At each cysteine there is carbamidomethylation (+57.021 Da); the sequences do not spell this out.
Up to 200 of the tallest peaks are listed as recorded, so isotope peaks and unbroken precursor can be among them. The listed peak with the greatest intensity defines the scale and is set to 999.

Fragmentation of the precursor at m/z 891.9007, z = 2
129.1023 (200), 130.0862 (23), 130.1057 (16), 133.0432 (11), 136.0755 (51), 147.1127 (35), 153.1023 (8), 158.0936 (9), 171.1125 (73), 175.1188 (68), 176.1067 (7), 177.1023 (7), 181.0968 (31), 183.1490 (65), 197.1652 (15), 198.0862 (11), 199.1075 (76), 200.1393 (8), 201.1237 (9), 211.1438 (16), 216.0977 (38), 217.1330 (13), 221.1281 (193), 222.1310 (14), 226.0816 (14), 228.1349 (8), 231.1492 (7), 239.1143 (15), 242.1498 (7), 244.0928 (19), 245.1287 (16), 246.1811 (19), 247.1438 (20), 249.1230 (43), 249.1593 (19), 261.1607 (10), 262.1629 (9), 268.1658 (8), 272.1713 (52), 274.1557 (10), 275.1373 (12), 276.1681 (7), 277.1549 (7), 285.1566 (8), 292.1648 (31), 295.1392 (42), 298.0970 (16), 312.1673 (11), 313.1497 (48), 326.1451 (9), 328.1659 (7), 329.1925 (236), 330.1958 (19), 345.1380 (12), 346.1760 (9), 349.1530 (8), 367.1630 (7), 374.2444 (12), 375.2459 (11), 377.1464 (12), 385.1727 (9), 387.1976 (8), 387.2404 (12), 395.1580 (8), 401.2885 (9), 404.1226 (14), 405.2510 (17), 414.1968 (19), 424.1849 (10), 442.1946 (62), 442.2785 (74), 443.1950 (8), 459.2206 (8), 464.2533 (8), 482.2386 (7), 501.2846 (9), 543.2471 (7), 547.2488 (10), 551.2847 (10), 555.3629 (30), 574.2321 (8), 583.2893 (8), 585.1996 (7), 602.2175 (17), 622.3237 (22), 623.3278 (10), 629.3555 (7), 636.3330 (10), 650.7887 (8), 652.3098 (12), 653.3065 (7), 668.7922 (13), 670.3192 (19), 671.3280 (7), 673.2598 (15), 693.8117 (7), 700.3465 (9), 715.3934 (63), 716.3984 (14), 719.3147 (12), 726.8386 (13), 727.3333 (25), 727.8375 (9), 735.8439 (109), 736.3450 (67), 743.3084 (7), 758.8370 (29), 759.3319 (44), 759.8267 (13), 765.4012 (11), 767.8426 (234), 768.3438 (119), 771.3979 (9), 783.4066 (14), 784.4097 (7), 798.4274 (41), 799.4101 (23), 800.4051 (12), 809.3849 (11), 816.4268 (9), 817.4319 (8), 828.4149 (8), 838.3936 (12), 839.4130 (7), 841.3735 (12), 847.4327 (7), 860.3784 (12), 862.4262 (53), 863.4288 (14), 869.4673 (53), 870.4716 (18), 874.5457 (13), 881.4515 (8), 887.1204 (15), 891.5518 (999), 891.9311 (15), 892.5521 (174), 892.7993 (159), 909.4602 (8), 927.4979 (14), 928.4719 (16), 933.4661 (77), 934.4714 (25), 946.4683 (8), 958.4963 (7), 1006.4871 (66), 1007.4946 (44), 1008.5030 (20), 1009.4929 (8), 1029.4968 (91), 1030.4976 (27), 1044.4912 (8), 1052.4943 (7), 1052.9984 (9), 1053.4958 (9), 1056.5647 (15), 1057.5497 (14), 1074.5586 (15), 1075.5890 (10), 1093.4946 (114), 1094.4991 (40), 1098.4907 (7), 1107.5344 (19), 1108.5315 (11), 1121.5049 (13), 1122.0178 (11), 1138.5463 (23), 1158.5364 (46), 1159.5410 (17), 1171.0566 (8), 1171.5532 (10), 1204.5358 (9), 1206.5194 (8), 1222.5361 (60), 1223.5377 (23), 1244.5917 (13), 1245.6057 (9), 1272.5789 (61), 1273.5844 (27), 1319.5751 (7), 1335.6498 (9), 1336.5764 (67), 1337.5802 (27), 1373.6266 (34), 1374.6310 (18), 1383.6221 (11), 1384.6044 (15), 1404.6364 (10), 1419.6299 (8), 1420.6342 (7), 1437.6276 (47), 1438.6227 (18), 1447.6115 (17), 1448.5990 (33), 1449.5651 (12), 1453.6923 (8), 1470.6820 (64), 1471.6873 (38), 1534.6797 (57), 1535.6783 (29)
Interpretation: TFPTNECAM[Oxidation]CLLGPR - 99%
PTMs: oxidation on M9
Chemical formula: C74H119N21O24S3
Monoisotopic mass: 1781.7899 Da
Error: -1.7 ppm
Intensity explained: 50%
Order not fixed by the main ion series: none
Assigned peaks:
imm(C(cam))	133.0432
y_1-NH3	158.0936
int(LG)	171.1125
y_1	175.1188
int(PT-H2O)	181.0968
int(TN-H2O)	198.0862
int(PT)	199.1075
int(TN)	216.0977
int(FP-CO)	217.1330
a_2	221.1281
a_2 M+1	222.1310
int(NE-H2O)	226.0816
int(NE)	244.0928
int(FP)	245.1287
b_2	249.1230
int(LGP)	268.1658
y_2	272.1713
int(PTN-H2O)	295.1392
y_3-NH3	312.1673
int(PTN)	313.1497
b_3-H2O	328.1659
y_3	329.1925
y_3 M+1	330.1958
int(TNE)	345.1380
b_3	346.1760
int(NEC)	404.1226
int(PTNE)	442.1946
y_4	442.2785
int(PTNE) M+1	443.1950
y_9++	547.2488
y_5	555.3629
y_11++	668.7922
int(PTNECA)	673.2598
y_6	715.3934
y_6 M+1	716.3984
y_12++	719.3147
y_13-CH4SO++	735.8439
y_13-CH4SO++ M+1	736.3450
y_13-H2O++	758.8370
y_13-NH3++	759.3319
y_13-NH3++ M+1	759.8267
y_13++	767.8426
y_13++ M+1	768.3438
y_7-CH4SO	798.4274
y_14++	841.3735
y_7	862.4262
y_7 M+1	863.4288
y_8-CH4SO	869.4673
y_8-CH4SO M+1	870.4716
y_8	933.4661
y_8 M+1	934.4714
y_9-CH4SO	1029.4968
y_9-CH4SO M+1	1030.4976
y_9	1093.4946
y_9 M+1	1094.4991
y_10-CH4SO	1158.5364
y_10-CH4SO M+1	1159.5410
y_10-H2O	1204.5358
y_10	1222.5361
y_10 M+1	1223.5377
y_11-CH4SO	1272.5789
y_11-CH4SO M+1	1273.5844
y_11	1336.5764
y_11 M+1	1337.5802
y_12-CH4SO	1373.6266
y_12-CH4SO M+1	1374.6310
y_12	1437.6276
y_12 M+1	1438.6227
y_13-CH4SO	1470.6820
y_13-CH4SO M+1	1471.6873
y_13	1534.6797
y_13 M+1	1535.6783

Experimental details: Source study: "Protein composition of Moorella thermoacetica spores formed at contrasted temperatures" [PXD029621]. Biological source: Moorella thermoacetica ATCC 39073. Recorded for this sample: strain: ATCC 39073; material: spores; treatment: sporulation at 55 °C; medium: meat liver agar; extract: total spore protein extract. Protease: trypsin. Tandem mass spectra were obtained on Exactive Plus by means of HCD fragmentation.